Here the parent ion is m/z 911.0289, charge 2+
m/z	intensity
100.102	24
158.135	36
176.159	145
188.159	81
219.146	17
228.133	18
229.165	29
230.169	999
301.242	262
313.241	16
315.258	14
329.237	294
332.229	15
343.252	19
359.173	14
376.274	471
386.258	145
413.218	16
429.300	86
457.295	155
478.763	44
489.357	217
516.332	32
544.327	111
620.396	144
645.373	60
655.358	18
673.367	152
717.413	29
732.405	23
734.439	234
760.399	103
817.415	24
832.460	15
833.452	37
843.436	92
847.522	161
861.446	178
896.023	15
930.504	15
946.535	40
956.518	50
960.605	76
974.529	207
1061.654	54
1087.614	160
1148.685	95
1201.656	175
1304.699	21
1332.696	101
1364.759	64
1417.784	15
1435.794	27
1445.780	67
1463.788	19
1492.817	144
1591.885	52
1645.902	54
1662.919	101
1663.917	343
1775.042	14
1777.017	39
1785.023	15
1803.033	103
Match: (+229.16)-VGASESTLLNMLK(+229.16) [secure, 99%]
Theoretical neutral mass: 1820.0483 Da; Matched intensity: 81%; Backbone bonds with an ion: 12 of 12; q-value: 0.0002; Protein match: 60S acidic ribosomal protein P0 (NEMVEDRAFT_v1g237425, A7SQ36); Residues: 167-179; Species: Nematostella vectensis; Residues the ladder does not order: none
Fragment ions:
intact tag: 230.169
y1+: 376.274
b1+: 329.237
a1+: 301.242
y4+: 734.439
y2+: 489.357
b8+: 974.529
b7+: 861.446
b10+: 1201.656
y5+: 847.522
b9+: 1087.614
b3+: 457.295
b5+: 673.367
b2+: 386.258
y12+: 1492.817
y3+: 620.396
b4+: 544.327
b6+: 760.399
b11+: 1332.696
y8+: 1148.685
b7-H2O+: 843.436
a3+: 429.300
y6+: 960.605
b12+: 1445.780
y10+: 1364.759
a5+: 645.373
y7+: 1061.654
b8-H2O+: 956.518
a8+: 946.535
a7+: 833.452
a4+: 516.332
y4-NH3+: 717.413
y11+: 1435.794
a6+: 732.405
a11+: 1304.699
b5-H2O+: 655.358
internal LN: 228.133
y11-H2O+: 1417.784
internal LNM: 359.173

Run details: The sample material stems from Nematostella vectensis. Conditions of this sample: material: decellularized mesoglea (extracellular matrix). Proteolytic enzyme: trypsin. Acquisition was done on Q Exactive.